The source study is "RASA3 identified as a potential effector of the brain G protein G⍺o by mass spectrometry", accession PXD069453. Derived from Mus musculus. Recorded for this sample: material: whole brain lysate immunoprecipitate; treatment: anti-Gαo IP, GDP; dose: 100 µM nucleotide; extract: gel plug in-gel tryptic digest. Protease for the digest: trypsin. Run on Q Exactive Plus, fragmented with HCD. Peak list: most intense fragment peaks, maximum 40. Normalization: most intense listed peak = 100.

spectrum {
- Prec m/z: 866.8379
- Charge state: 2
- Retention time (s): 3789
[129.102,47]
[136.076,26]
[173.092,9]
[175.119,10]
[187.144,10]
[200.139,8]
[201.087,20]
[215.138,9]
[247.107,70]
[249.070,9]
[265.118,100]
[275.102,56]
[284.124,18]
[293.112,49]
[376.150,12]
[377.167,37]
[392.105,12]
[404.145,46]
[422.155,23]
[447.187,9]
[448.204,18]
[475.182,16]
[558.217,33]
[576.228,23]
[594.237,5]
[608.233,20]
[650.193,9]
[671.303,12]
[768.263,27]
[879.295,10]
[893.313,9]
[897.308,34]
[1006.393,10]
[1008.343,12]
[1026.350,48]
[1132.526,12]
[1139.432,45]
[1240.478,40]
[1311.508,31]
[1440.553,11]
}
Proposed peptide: EYEATLEEC(+57.02)C(+57.02)AKDD
How sure: 0.99
Chemical formula: C69H105N17O31S2; Mass error: +0.5 ppm; Explained intensity: 75%; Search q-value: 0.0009; Source protein: Albumin (ALB, P02769); Position in protein: 375-388; Protein's organism: Bos taurus; Measured neutral mass: 1731.661 Da
Interpreted peaks:
- a2, 265.118
- b2-H2O, 275.102
- b2, 293.112
- y8, 1026.350
- b3-H2O, 404.145
- y9, 1139.432
- y10, 1240.478
- y3, 377.167
- y7, 897.308
- y11, 1311.508
- y6, 768.263
- imm. Y, 136.076
- b3, 422.155
- b5-H2O, 576.228
- y5, 608.233
- int. EA, 201.087
- y4, 448.204
- b4-H2O, 475.182
- y8-H2O, 1008.343
- int. C(+57.02)C(+57.02)A, 392.105
- y12, 1440.553
- y7-H2O, 879.295
- int. TL-CO, 187.144
- int. AT, 173.092
- y2, 249.070
- int. TL, 215.138
- int. AK, 200.139
- b5, 594.237